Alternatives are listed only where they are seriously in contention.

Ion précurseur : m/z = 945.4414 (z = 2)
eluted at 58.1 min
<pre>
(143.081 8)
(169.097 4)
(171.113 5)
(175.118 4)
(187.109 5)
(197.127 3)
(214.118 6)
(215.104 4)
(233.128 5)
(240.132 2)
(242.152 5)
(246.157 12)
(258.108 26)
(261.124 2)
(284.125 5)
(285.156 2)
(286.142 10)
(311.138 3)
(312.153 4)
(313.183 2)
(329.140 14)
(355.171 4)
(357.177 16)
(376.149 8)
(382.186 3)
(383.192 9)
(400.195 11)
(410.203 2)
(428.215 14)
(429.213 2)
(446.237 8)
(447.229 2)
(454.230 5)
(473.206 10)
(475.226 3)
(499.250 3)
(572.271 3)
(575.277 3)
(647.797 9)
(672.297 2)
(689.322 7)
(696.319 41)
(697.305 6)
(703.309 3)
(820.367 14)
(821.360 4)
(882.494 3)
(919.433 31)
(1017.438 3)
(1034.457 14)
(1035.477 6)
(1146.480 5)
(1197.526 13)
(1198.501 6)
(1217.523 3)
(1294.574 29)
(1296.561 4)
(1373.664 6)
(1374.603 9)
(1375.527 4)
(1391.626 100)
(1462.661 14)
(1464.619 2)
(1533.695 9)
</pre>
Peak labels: y_1 175.118, y_2 246.157, y_4 446.237, y_5 575.277, y_6 689.322, y_7 820.367, y_8 919.433, y_9 1034.457, y_10 1197.526, y_11 1294.574, y_11 2+ 647.797, y_12 1391.626, y_12 2+ 696.319, y_13 1462.661, y_14 1533.695, b_2 143.081, b_3 258.108, b_4 357.177, b_5 428.215, b_6 499.250, y_4-NH3 429.213, y_6-NH3 672.297, y_9-NH3 1017.438, y_12-NH3 1374.603, b_5-H2O 410.203, int AP 169.097, int VA 171.113, int DV-CO 187.109, int DV 215.104, int PY-CO 233.128, int AAP 240.132, int VAA 242.152, int PY 261.124, int ADV 286.142, int PYD 376.149, int PPYD 473.206, int PPYDV 572.271, int PPYDVM 703.309
Call: AADVAAPPYDVMNEAEAR
Conf.: 99%
Competing matches: none in contention
Calculated monoisotopic mass: 1888.8625 Da; Precursor error: +3.0 ppm; Matched intensity: 78%; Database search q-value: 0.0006; Measured neutral mass: 1888.868 Da

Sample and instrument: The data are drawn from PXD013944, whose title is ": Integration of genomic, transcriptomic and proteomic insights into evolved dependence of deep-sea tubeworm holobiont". Sample conditions: organism: Paraescarpia echinospica with endosymbiont; material: trophosome; setting: deep-sea cold seep. Protease for the digest: trypsin. Instrument | LTQ Orbitrap.